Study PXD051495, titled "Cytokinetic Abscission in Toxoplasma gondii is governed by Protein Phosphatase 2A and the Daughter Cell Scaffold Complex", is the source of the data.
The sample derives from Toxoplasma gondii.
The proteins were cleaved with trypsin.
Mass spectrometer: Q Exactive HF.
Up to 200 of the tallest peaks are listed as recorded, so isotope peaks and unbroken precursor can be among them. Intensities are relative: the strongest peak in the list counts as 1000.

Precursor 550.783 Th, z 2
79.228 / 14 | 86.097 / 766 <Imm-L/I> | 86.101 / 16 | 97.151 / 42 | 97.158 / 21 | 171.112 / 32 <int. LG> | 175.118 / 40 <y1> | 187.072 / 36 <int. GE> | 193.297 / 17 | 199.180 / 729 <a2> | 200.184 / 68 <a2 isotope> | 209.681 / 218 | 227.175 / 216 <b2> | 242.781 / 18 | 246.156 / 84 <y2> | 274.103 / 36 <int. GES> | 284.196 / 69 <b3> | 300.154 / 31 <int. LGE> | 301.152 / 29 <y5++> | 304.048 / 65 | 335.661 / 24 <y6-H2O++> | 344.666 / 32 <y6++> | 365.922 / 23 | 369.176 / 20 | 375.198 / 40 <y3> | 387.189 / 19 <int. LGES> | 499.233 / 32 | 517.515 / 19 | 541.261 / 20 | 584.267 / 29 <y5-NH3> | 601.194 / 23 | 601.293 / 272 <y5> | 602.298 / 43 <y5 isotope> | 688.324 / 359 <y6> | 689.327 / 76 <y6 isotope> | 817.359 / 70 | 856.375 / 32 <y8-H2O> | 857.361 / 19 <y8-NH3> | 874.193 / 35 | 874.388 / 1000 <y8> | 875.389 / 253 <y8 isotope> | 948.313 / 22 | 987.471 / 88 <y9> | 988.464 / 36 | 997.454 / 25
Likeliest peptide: LLGESPEEAR
Probability correct: 0.99
Next best: n/a
PTMs: none
Formula: C46H77N13O18
Share of listed intensity explained: 86%
Backbone bonds with an ion: 8 of 9
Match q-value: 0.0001
Observed mass: 1099.551 Da
Order taken from the database: P6-E7